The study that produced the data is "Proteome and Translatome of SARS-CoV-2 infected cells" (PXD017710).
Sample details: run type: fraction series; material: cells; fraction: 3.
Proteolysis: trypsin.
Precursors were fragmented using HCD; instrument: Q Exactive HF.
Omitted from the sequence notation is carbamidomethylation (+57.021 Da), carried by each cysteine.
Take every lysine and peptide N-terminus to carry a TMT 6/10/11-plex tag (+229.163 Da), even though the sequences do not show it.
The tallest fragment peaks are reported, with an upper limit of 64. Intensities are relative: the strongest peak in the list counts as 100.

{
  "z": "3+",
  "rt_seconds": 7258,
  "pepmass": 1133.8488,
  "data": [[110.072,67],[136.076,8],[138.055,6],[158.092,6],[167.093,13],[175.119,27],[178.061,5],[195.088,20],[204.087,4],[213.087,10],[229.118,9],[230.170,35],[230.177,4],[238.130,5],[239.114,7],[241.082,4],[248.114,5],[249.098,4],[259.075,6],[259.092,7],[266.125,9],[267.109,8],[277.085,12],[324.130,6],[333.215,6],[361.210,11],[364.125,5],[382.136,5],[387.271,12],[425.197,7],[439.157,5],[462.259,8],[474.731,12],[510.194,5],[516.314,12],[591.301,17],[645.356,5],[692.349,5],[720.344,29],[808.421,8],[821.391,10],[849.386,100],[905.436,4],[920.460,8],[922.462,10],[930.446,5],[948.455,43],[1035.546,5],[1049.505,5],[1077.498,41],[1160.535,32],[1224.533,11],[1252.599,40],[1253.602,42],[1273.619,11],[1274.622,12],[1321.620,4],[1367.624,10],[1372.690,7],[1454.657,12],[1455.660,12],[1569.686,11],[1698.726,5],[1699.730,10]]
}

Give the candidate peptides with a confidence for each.
* MTEEEVEM[+15.9949]LVAGHEDSN[+0.9840]GCINYEELVR, very strong, 99%

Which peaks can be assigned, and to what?
y1 175.119; y3 387.271; y4 516.314; y5 645.356; y6 808.421; y7 922.462; y8 1035.546; y10 1252.599; y11 1367.624; y12 1454.657; y13 1569.686; y14 1698.726; b1 361.210; b2 462.259; b3 591.301; b4 720.344; b5 849.386; b6 948.455; b7 1077.498; b8 1224.533; y1-NH3 158.092; y7-NH3 905.436; b6-H2O 930.446; b8-CH4SO 1160.535; b9-CH4SO 1273.619; b10-CH4SO 1372.690; a1 333.215; a4 692.349; a5 821.391; a6 920.460; a7 1049.505; int. GH-CO 167.093; int. GH 195.088; int. EV 229.118; int. HE-CO 239.114; int. EE-H2O 241.082; int. HE-H2O 249.098; int. EM[+15.9949]-H2O 259.075; int. EE 259.092; int. AGH 266.125; int. HE 267.109; int. EM[+15.9949] 277.085; int. GHE 324.130; int. HED-H2O 364.125; int. HED 382.136; int. GHED 439.157; H immonium 110.072; Y immonium 136.076; whole tag 230.170; y10 13C 1253.602; b9-CH4SO 13C 1274.622; y12 13C 1455.660; y14 13C 1699.730